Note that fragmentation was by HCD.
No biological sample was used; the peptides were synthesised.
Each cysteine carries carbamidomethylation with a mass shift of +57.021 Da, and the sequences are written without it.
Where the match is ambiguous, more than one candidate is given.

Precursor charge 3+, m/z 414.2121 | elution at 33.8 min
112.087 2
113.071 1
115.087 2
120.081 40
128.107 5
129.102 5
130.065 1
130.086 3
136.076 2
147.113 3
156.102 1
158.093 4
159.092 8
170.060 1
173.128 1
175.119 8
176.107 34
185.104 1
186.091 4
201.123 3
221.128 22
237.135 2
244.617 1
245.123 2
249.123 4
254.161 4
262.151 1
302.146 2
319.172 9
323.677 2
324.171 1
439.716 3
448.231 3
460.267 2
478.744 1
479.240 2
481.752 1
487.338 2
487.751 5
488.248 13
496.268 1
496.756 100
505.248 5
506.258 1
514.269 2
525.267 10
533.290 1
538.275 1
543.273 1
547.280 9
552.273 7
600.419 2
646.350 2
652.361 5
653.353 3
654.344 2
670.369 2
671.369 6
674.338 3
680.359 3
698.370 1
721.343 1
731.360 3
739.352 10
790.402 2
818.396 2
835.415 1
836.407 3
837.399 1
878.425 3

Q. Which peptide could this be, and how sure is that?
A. {"FTPRSFWGSR": "99%"}

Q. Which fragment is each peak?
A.
R-NH3 immonium: 112.087
F immonium: 120.081
y1-NH3: 158.093
W immonium: 159.092
y1: 175.119
a2: 221.128
y4-NH3++: 244.617
y2-NH3: 245.123
b2: 249.123
internal PR: 254.161
y2: 262.151
y3-NH3: 302.146
y3: 319.172
y7-NH3++: 439.716
y7++: 448.231
y8-H2O++: 487.751
y8-NH3++: 488.248
y8++: 496.756
y4: 505.248
y9-H2O++: 538.275
y9++: 547.280
internal PRSFW: 674.338
y6-H2O: 721.343
internal PRSFWG: 731.360
y6: 739.352
y7-NH3: 878.425

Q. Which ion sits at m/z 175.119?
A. mz=175.119; ion=y1; description=the last residue (R), charge 1+

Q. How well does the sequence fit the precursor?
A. theoretical_mz=414.2122; error=-0.3 ppm.

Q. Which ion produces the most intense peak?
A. The peak at m/z 496.756 is y8++: the last 8 residues (PRSFWGSR), charge 2+.

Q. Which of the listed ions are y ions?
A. y1, y2, y3, y4, y6, y7, y8 and y9.